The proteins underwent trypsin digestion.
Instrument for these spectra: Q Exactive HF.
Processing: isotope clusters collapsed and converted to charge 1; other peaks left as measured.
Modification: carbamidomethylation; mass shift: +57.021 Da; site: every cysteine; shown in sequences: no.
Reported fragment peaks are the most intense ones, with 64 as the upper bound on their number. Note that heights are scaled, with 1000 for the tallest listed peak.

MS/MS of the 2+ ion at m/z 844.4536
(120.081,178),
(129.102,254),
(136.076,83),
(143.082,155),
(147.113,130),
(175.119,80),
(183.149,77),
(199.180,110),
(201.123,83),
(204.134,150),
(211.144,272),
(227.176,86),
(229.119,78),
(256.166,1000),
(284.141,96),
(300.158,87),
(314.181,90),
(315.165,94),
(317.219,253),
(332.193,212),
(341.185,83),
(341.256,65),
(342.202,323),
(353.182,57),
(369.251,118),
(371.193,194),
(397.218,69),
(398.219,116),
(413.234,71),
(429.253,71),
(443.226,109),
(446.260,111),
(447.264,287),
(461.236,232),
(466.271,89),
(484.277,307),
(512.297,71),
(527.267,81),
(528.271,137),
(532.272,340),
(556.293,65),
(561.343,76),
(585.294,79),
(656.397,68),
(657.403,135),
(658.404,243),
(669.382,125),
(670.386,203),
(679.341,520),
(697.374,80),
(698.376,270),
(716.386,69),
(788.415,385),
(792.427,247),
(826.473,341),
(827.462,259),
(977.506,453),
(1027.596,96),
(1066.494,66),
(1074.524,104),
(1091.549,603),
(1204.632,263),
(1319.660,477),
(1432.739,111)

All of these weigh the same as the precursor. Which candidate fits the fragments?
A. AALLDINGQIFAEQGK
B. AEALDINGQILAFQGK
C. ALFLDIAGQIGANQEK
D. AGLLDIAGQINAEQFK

A fits best. A count of matched b and y ions gives 16 for A, 3 for B, 2 for C and 2 for D.

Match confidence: 99%
Peak assignments: 120.081: imm(F) | 129.102: y1-H2O | 143.082: b2 | 147.113: y1 | 199.180: int LL-CO | 201.123: int LD-CO | 204.134: y2 | 227.176: int LL | 229.119: int LD | 256.166: b3 | 314.181: y3-H2O | 315.165: y3-NH3 | 332.193: y3 | 341.256: a4 | 342.202: int LLD | 369.251: b4 | 443.226: y4-H2O | 461.236: y4 | 466.271: b5-H2O | 484.277: b5 | 532.272: y5 | 679.341: y6 | 792.427: y7 | 977.506: y9 | 1074.524: y10-NH3 | 1091.549: y10 | 1204.632: y11 | 1319.660: y12 | 1432.739: y13